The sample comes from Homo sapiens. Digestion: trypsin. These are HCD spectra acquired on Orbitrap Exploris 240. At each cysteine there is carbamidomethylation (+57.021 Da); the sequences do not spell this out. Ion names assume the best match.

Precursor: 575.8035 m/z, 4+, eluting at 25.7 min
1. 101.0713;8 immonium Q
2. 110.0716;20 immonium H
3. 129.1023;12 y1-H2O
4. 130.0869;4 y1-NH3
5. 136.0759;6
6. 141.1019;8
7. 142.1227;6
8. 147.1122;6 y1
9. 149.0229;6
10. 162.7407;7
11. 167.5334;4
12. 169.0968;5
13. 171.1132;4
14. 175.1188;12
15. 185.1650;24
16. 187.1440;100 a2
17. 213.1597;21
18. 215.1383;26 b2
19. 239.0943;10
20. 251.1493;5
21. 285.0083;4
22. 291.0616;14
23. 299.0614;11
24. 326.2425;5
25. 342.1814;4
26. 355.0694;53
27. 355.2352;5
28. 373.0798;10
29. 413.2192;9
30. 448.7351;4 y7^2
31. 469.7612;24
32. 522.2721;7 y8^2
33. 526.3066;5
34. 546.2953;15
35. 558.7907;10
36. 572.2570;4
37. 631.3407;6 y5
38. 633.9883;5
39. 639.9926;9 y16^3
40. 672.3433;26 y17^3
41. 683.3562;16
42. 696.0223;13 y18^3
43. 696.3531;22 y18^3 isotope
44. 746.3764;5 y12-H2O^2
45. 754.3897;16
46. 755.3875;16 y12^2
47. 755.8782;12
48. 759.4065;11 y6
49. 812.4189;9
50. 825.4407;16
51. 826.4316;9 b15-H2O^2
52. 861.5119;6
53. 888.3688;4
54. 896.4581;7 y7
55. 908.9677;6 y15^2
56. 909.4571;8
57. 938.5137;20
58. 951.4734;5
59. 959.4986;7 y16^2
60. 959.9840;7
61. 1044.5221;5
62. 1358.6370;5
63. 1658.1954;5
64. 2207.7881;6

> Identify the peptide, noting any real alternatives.
- TIAPTGHLHTVEFHQQRAEK [99%]

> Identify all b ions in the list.
b2.

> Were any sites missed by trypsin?
Missed cleavage count: 1; located after R17.

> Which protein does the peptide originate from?
tRNA (adenine(58)-N(1))-methyltransferase catalytic subunit TRMT61A (TRMT61A, Q96FX7), residues 124 to 143.